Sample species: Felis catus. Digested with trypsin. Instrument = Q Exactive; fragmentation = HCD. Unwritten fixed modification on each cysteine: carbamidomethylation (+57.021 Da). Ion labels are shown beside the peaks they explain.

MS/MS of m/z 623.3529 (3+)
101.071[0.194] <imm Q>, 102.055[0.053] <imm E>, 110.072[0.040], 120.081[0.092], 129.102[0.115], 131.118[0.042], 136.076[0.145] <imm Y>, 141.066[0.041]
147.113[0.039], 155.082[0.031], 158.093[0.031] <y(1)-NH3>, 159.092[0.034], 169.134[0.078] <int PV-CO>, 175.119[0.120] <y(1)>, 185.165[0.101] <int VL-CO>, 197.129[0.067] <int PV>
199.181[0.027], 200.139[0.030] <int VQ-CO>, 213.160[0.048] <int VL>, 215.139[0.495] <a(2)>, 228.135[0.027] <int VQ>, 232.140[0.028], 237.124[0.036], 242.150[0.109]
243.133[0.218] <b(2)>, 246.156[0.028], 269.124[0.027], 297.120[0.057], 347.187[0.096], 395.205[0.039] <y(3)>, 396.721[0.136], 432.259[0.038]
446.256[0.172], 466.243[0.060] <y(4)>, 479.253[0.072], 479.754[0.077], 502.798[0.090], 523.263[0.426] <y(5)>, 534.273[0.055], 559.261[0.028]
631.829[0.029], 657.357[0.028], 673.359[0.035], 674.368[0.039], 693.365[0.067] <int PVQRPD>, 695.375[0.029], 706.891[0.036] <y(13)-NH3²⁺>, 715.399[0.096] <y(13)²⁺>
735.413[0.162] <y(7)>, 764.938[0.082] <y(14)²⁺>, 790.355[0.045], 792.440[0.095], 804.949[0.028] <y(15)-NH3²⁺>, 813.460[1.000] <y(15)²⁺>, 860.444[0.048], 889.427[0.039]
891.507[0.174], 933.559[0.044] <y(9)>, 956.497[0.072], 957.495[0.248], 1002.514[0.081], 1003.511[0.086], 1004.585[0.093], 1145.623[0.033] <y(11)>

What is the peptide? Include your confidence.
LEPVQRPDVVLVGAGYR, probability 0.99